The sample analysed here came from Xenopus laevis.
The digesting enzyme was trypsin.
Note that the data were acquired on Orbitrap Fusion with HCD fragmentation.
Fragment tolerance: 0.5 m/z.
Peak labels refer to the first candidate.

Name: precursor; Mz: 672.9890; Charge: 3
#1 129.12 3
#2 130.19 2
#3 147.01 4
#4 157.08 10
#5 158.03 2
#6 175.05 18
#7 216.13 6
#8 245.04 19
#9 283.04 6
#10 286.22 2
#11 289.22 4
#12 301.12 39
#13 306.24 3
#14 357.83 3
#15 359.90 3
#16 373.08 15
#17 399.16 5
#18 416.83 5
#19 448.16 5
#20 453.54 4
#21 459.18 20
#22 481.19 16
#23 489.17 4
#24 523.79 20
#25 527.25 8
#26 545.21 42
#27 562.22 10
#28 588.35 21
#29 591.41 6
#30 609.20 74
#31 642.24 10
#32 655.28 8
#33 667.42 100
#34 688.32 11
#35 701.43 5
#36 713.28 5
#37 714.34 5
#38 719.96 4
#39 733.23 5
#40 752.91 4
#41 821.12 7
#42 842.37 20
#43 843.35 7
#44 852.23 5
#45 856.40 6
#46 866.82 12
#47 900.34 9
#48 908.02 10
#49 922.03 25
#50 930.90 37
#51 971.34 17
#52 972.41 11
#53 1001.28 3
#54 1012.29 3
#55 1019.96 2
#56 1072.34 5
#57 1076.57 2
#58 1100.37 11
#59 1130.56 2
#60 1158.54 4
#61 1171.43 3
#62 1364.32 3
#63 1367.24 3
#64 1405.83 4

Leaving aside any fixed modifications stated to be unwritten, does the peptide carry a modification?
No modifications to list.

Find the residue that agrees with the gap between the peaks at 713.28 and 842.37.
The residue mass of glutamate (E) is 129.04, which matches the gap of 129.09.

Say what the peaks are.
mz,ion
175.05,y1 +R
306.24,y2 +M
562.22,y5 +ANA
459.18,y8^2 +AQR
523.79,y9^2 +E
588.35,y10^2 +E
688.32,y12^2 +AE
752.91,y13^2 +E
866.82,y15^2 +VE
930.90,y16^2 +Q
642.24,b5
713.28,b6 +A
842.37,b7 +E
971.34,b8 +E
1100.37,b9 +E
1171.43,b10 +A
856.40,b15^2
157.08,y1-H2O
900.34,y8-NH3
129.12,a1
545.21,y14^3 or y5-NH3
922.03,b16^2 or y16-H2O^2
843.35,b7 isotope
972.41,b8 isotope

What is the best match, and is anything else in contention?
RQVEEAEEEAQRANAMR
How sure: near certain
Alternative assignments: none found

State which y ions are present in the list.
y1, y2, y5, y8, y9, y10, y12, y13, y15 and y16.

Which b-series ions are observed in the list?
b5, b6, b7, b8, b9, b10 and b15.

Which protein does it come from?
Myosin-9 (myh9.L, O93522), residues 1877 to 1893; number of other genes with the same peptide: 2.